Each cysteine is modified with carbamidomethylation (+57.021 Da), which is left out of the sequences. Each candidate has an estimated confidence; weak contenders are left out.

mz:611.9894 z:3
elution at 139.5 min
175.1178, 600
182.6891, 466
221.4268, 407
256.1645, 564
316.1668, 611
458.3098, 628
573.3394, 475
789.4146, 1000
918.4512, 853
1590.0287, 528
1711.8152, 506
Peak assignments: [(175.12, "y1 +R"), (458.31, "y4 +VLA"), (573.34, "y5 +D"), (789.41, "y7 +SE"), (918.45, "y8 +E"), (256.16, "b3 +AAL")]
Sequence: AALATLDLFESEDVLAR
ID confidence: highly likely, 90%
Formula: C81H132N20O28 | Theoretical neutral mass: 1832.9520 Da | Precursor mass error: -3.1 ppm | Explained intensity: 62% | Backbone bonds with an ion: 6 of 16 | Source protein: Adenosylmethionine-8-amino-7-oxononanoate aminotransferase (bioA, Q1LS76) | Location: 368-384 | Order not shown by the fragments: A1-L3, A4-F9, S11-E12, V14-A16

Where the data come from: Material from Cupriavidus metallidurans CH34 was analysed. Conditions of this sample: medium: Tris-buffered mineral salt medium with sodium gluconate. Proteins were subjected to digestion with trypsin. Instrument: Orbitrap Exploris 480; fragmentation: HCD.